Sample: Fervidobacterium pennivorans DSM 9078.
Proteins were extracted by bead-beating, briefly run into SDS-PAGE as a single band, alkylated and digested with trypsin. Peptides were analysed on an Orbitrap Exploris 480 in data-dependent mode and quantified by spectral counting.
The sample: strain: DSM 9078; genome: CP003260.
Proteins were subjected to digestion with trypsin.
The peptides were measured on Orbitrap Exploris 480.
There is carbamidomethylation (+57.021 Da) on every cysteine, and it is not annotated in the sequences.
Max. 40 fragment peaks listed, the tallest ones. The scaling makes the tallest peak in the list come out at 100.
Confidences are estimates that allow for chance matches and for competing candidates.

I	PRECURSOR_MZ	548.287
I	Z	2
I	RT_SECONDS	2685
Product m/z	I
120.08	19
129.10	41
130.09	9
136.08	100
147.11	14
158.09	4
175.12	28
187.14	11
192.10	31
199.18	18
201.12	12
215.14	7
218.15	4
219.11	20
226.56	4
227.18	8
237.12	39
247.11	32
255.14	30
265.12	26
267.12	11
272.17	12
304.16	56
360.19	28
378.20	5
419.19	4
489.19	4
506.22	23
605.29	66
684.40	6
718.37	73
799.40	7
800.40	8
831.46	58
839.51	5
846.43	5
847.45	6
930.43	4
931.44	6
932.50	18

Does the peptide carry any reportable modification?
No modification to report.

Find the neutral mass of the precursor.
That works out to 1094.559 Da: (m/z − 1.00728) × 2.

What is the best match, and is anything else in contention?
YTIIVSDER
Reliability: 99%
Other candidates: none

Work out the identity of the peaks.
| m/z | ion |
|---|---|
| 136.08 | Y immonium |
| 718.37 | y6 |
| 605.29 | y5 |
| 831.46 | y7 |
| 304.16 | y2 |
| 237.12 | a2 |
| 247.11 | b2-H2O |
| 175.12 | y1 |
| 360.19 | b3-H2O |
| 265.12 | b2 |
| 506.22 | y4 |
| 932.50 | y8 |
| 199.18 | internal II-CO |
| 187.14 | internal TI-CO |
| 227.18 | internal II |
| 215.14 | internal TI |
| 378.20 | b3 |
| 489.19 | y4-NH3 |
| 419.19 | y3 |
| 158.09 | y1-NH3 |